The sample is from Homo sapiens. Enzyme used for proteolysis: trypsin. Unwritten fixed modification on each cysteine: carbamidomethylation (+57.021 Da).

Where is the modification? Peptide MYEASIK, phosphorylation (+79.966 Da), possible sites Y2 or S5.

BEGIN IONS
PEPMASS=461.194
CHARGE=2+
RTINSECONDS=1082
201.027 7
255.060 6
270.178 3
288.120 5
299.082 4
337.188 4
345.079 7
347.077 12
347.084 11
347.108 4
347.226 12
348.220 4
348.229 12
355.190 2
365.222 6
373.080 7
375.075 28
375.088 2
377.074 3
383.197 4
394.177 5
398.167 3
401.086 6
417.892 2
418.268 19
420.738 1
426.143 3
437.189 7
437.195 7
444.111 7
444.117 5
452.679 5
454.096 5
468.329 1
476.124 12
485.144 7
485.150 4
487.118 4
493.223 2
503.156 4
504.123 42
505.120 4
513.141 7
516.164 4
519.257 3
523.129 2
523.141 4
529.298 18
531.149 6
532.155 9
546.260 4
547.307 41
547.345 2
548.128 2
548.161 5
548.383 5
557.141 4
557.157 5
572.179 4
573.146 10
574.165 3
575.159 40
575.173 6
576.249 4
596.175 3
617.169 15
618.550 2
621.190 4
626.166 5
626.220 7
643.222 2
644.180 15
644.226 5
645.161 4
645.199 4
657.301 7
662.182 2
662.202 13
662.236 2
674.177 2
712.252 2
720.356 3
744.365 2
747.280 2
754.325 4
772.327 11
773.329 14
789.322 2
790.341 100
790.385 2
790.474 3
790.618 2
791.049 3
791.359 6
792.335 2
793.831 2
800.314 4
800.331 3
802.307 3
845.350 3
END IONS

The signal assigned to b3 at 504.123, y5 at 547.307 and b4 at 575.159 is compatible with Y2 and not with S5. So it is Y2: MY(+79.97)EASIK.

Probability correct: 99%
Annotation: int EAS (288.12) | a2 (347.08) | y3 (347.23) | int Y(+79.97)E (373.08) | b2 (375.08) | y4 (418.27) | int Y(+79.97)EA (444.12) | parent-NH3^2 (452.68) | a3 (476.12) | b3 (504.12) | y5-H2O (529.30) | int Y(+79.97)EAS (531.15) | y5 (547.31) | b4-H2O (557.14) | b4 (575.16) | b5-H2O (644.18) | b5 (662.18) | y6-H2O (772.33) | y6 (790.34)